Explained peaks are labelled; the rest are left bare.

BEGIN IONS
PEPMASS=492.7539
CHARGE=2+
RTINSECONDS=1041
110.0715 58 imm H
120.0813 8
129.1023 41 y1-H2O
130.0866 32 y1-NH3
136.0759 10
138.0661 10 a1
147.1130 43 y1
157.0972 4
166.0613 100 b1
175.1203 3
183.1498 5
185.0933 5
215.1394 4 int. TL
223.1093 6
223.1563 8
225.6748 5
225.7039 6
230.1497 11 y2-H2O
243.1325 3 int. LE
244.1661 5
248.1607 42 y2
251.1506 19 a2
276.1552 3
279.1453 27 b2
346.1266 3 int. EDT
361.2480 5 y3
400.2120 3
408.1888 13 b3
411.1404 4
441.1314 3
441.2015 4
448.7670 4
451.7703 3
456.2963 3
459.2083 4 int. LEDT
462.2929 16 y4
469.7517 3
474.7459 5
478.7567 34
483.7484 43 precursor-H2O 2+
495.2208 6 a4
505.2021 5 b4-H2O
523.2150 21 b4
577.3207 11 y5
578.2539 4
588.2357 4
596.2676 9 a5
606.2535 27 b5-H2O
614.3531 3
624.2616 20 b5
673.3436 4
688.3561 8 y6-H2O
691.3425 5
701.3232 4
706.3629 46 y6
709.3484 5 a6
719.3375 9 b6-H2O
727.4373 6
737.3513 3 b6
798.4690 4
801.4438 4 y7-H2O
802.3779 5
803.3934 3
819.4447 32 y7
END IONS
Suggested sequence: [+27.9949]-HLEDTLTK
Estimated probability: 90%
Calculated mass: 983.4924 Da | Precursor error: +0.9 ppm | Backbone bonds with an ion: 7 of 7 | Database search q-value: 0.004 | Observed mass: 983.493 Da | Order not shown by the fragments: none

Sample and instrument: Protease for the digest: trypsin. The instrument in this experiment was Orbitrap Exploris 240; ions were fragmented by HCD.